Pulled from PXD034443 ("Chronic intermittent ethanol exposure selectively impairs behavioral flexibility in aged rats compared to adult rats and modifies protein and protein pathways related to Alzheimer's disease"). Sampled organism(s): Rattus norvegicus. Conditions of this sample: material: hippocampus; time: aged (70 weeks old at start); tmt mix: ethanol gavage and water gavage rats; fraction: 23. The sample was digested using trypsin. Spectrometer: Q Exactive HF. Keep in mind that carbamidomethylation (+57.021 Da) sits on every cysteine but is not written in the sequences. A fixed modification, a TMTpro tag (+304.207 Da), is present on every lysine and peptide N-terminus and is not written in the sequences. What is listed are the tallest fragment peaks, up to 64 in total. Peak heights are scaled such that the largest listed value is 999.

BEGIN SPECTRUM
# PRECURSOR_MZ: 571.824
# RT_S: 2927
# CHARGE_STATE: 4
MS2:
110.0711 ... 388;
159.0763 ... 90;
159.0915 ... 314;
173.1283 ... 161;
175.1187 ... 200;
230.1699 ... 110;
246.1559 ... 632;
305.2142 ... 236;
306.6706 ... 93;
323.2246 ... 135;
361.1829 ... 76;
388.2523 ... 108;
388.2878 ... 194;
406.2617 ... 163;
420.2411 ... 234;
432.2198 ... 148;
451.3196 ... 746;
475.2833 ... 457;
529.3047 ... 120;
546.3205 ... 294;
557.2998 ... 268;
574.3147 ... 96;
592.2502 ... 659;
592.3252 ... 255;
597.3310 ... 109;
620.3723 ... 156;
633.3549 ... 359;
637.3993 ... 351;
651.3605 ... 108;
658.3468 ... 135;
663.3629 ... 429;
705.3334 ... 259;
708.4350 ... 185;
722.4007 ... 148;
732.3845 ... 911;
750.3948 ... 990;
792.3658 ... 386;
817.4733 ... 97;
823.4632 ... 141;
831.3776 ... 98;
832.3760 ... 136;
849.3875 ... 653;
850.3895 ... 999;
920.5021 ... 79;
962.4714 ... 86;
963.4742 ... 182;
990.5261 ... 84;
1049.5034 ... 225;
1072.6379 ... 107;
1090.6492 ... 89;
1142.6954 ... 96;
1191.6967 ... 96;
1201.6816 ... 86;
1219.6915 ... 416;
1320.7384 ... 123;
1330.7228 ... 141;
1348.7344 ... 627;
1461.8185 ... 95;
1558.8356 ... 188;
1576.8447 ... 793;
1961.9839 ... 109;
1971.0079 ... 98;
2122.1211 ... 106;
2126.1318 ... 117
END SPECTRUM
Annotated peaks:
y(1) +K	451.3196
y(2) +W	637.3993
y(3) +A	708.4350
y(4) +D	823.4632
b(1) +D	420.2411
b(2) +H	557.2998
b(3) +T	658.3468
b(4) +K	1090.6492
b(5) +E	1219.6915
b(6) +E	1348.7344
b(7) +L	1461.8185
b(8) +D	1576.8447
y(2)-NH3	620.3723
b(4)-H2O	1072.6379
b(5)-H2O	1201.6816
b(6)-H2O	1330.7228
b(7)-H2O^2	722.4007
b(8)-H2O	1558.8356
a(2)	529.3047
a(5)	1191.6967
a(6)	1320.7384
immonium H	110.0711
immonium W	159.0915
tag ion	305.2142
Call: DHTKEELDAWK, probability 99%
Molecular formula: C84[13C]21H165N19[15N]6O30 | Cleavages seen: 10 of 10 | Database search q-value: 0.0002 | Protein: von Willebrand factor A domain-containing protein 8 (Vwa8, A0A0G2K3W1) | Species: Rattus norvegicus | Order not shown by the fragments: none